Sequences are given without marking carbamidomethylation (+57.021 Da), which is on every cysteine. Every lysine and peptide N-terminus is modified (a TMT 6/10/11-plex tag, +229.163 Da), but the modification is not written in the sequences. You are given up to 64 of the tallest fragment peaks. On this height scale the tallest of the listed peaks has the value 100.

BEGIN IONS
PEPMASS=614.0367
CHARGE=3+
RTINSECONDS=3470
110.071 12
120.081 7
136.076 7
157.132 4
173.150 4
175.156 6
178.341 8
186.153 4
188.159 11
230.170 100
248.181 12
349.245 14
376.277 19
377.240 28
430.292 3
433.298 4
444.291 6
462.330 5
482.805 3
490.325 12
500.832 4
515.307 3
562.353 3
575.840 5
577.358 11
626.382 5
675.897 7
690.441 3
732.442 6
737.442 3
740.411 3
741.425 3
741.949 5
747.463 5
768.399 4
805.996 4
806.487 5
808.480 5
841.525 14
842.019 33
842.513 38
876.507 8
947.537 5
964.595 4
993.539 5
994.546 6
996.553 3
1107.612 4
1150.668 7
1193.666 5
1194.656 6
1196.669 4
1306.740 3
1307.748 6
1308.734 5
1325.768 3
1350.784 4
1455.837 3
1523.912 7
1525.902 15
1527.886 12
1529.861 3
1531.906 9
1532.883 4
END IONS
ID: FISLGEACKK [99%]
Elemental formula: C75[13C]12H145N16[15N]3O21S
Error: -0.8 ppm
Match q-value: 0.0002
Protein match: Complement C3 (C3, P01024)
Location: 713-722
Organism: Homo sapiens
Precursor neutral mass: 1839.088 Da
Residues whose order the peaks leave open: C8-K9
Peak labels: 230.170 = whole tag, 377.240 = b1+, 376.277 = y1+, 349.245 = a1+, 490.325 = b2+, 577.358 = b3+, 876.507 = b6+, 120.081 = immonium F, 675.897 = y8++, 1150.668 = y6+, 732.442 = y9++, 747.463 = b5+, 947.537 = b7+, 462.330 = a2+, 575.840 = y6++, 1350.784 = y8+, 482.805 = y4++, 690.441 = b4+

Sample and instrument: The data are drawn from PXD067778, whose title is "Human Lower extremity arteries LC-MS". The sample was taken from Homo sapiens. Proteins were subjected to digestion with trypsin. How were the spectra acquired? On TripleTOF 5600, using HCD.